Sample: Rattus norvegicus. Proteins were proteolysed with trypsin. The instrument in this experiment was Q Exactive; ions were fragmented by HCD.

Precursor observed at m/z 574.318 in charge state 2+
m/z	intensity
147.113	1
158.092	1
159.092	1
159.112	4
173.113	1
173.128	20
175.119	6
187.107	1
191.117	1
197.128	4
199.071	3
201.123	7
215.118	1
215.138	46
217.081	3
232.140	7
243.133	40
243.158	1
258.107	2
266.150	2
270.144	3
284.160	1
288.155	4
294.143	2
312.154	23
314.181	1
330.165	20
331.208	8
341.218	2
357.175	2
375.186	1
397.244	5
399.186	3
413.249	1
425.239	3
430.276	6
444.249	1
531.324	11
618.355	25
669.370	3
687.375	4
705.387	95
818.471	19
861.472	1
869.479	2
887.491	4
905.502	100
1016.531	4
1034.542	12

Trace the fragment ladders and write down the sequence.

The uncharged mass of the precursor at m/z 574.318 (2+) is 1146.621 Da.

y-ion ladder, read starting at the C-terminus, from H2O plus a proton (19.018):
y1 175.119: +156.101 = R
y2 232.140: +57.021 = G
y3 331.208: +99.068 = V
y4 430.276: +99.068 = V
y5 531.324: +101.048 = T
y6 618.355: +87.031 = S
y7 705.387: +87.032 = S
y8 818.471: +113.084 = L/I
y9 905.502: +87.031 = S
y10 1034.542: +129.040 = E
From the final y ion to the whole peptide (MH+): 113.09 = L/I

b ions in order from the N-terminus, measured from a proton (1.007):
b2 243.133: +242.126 = a gap that may be E + L/I, or K + N (this step gives no order)
b3 330.165: +87.032 = S

The peptide that matches is LESISSTVVGR, with a calculated mass of 1146.624 Da. Telling L from I takes more than these masses.

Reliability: confident
Interpreted peaks:
| m/z | ion |
|---|---|
| 175.12 | y1 |
| 232.14 | y2 |
| 331.21 | y3 |
| 430.28 | y4 |
| 531.32 | y5 |
| 618.36 | y6 |
| 705.39 | y7 |
| 818.47 | y8 |
| 905.50 | y9 |
| 1034.54 | y10 |
| 243.13 | b2 |
| 330.17 | b3 |
| 158.09 | y1-NH3 |
| 314.18 | y3-NH3 |
| 413.25 | y4-NH3 |
| 687.38 | y7-H2O |
| 887.49 | y9-H2O |
| 444.25 | y9-H2O 2+ |
| 1016.53 | y10-H2O |
| 312.15 | b3-H2O |
| 425.24 | b4-H2O |
| 215.14 | a2 |
| 173.13 | internal SI-CO |
| 199.07 | internal ES-H2O |
| 201.12 | internal SI |
| 217.08 | internal ES |
| 270.14 | internal SIS-H2O |
| 288.16 | internal SIS |
| 375.19 | internal SISS |